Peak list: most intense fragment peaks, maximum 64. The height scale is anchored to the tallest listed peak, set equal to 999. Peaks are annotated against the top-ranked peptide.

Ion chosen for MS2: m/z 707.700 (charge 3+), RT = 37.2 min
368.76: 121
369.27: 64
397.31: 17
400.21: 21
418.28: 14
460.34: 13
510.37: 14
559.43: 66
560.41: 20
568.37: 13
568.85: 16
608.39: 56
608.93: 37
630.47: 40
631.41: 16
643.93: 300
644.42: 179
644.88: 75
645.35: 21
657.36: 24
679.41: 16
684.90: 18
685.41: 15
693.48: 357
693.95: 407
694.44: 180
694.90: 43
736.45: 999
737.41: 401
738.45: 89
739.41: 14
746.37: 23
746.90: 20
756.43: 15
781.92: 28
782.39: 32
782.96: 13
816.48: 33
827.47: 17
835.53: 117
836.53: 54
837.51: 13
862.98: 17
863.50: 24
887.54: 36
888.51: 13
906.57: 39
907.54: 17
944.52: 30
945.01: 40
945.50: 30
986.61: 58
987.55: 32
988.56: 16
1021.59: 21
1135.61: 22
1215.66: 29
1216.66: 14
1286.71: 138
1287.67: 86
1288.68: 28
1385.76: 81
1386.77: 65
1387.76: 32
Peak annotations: 368.76 y6++, 397.31 y3, 460.34 b5, 510.37 y4, 559.43 b6, 560.41 b6 13C, 608.39 b13++, 630.47 b7, 631.41 b7 13C, 643.93 b14++, 693.48 b15++, 736.45 y6, 737.41 y6 13C, 746.37 y14++, 781.92 y15++, 816.48 b9, 835.53 y7, 836.53 y7 13C, 887.54 b10, 888.51 b10 13C, 906.57 y8, 907.54 y8 13C, 944.52 b19++, 986.61 b11, 987.55 b11 13C, 1021.59 y9, 1135.61 y10, 1215.66 b13, 1286.71 b14, 1287.67 b14 13C, 1385.76 b15, 1386.77 b15 13C
Peptide candidates: {"IGFAAVAGEAVNDAVPELYSK": 0.99}
Calculated monoisotopic mass: 2120.0790 Da
Share of listed intensity explained: 68%
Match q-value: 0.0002
Protein: Trigger factor (tig, B7GSV7)
Position in protein: 58-78
Measured neutral mass: 2120.078 Da
Order taken from the database: I1-A5, G8-E9, P16-E17, S20-K21

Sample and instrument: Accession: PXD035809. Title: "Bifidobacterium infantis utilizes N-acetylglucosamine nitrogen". The study covers Bifidobacterium longum subsp. infantis and Bifidobacterium longum subsp. infantis ATCC 15697 = JCM 1222 = DSM 20088. Sample conditions: strain: ATCC 15697 (UMA 272); material: cells; medium: modified MRS with L-cysteine 0.03% only; time: mid-exponential phase. Cleavage enzyme: trypsin. MS instrument: Orbitrap Fusion. The fragment scans are low resolution (about ±0.5 m/z).